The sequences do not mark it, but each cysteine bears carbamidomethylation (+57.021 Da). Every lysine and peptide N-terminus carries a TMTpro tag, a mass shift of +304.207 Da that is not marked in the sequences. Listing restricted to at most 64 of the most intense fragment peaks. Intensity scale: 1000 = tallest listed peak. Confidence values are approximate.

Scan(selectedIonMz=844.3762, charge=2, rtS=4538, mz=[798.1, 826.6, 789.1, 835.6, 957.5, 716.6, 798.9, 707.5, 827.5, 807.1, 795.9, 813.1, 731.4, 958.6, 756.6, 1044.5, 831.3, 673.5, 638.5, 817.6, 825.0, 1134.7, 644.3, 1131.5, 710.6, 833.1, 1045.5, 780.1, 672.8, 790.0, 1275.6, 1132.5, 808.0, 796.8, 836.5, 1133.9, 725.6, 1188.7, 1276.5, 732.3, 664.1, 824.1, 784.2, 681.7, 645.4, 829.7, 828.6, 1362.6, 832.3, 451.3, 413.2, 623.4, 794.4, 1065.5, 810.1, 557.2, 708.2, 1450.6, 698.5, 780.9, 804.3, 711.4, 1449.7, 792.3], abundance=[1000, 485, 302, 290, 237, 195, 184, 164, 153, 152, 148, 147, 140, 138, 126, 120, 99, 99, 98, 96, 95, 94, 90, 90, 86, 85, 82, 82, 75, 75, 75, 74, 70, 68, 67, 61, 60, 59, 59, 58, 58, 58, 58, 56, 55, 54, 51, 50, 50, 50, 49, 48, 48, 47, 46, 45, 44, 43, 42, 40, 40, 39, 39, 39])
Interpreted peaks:
m/z 413.2: y4
m/z 557.2: y6
m/z 644.3: y7
m/z 731.4: y8
m/z 1065.5: y12
m/z 623.4: b4
m/z 794.4: b7
m/z 957.5: b8
m/z 1044.5: b9
m/z 1131.5: b10
m/z 1188.7: b11
m/z 1275.6: b12
m/z 1362.6: b13
m/z 1449.7: b14
m/z 835.6: precursor-H2O^2+
m/z 732.3: y8 isotope
m/z 958.6: b8 isotope
m/z 1045.5: b9 isotope
m/z 1132.5: b10 isotope
m/z 1276.5: b12 isotope
m/z 1450.6: b14 isotope
Proposed sequence: GSSSGGGYSSGSSSYG
How sure: 0.99
Alternatives: nothing close
Modifications: only the fixed ones
Precursor error: +5.0 ppm
Explained intensity: 27%
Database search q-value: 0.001
Protein match: Keratin, type II cytoskeletal 2 epidermal (KRT2, P35908)
Species: Homo sapiens
Neutral mass: 1686.738 Da
Cleavage: one end was not made by the enzyme
Order not fixed by the main ion series: G1-S4, Y15-G16

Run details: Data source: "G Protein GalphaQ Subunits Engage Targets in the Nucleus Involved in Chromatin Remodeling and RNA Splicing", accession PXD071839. Organism: Homo sapiens. The sample: strain: HEK293A; material: cells; extract: streptavidin pulldown of biotinylated proteins; multiplexed conditions: Galphaq(Q209L)-TurboID, Galphaq(wild type)-TurboID, TurboID-CaaX control. Digestion was done with trypsin. Precursors were fragmented using CID; instrument: Orbitrap Fusion. Low-resolution MS/MS; allow 0.5 m/z on fragment masses.